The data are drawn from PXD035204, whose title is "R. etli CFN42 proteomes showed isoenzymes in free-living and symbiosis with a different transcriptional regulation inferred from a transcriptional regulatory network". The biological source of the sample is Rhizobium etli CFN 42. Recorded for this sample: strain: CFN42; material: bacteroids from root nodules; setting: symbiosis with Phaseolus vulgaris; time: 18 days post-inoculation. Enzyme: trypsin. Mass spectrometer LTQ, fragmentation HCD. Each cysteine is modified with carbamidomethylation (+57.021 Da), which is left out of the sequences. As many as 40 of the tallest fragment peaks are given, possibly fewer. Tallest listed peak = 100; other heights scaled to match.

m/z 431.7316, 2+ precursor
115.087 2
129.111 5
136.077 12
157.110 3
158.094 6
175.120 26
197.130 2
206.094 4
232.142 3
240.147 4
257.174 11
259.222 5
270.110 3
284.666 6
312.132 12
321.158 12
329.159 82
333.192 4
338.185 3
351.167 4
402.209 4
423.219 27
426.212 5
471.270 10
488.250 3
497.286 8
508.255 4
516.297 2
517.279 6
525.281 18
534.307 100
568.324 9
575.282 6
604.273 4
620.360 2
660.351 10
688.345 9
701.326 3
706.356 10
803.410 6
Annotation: y4 = 534.307, b3 = 329.159, p-NH3 2+ = 423.219, y1 = 175.120, b5 = 525.281, imm(Y) = 136.077, y2-NH3 = 321.158, b3-NH3 = 312.132, a6 = 660.351, y6 = 706.356, b6 = 688.345, a5 = 497.286, y4-NH3 = 517.279, y1-NH3 = 158.094, b4 = 426.212, b5-NH3 = 508.255, y1-H2O = 157.110, int GDP = 270.110, y2 = 338.185, int PV = 197.130, y4-H2O = 516.297
Peptide: RGDPVYR
Chance of being right: 99%
Modified residues: none; Calculated mass: 861.4457 Da; Share of listed intensity explained: 79%; Bond coverage: 5 of 6; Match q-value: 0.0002; Protein's organism: Rhizobium etli; Measured neutral mass: 861.449 Da; Stretches of unproven order: G2-D3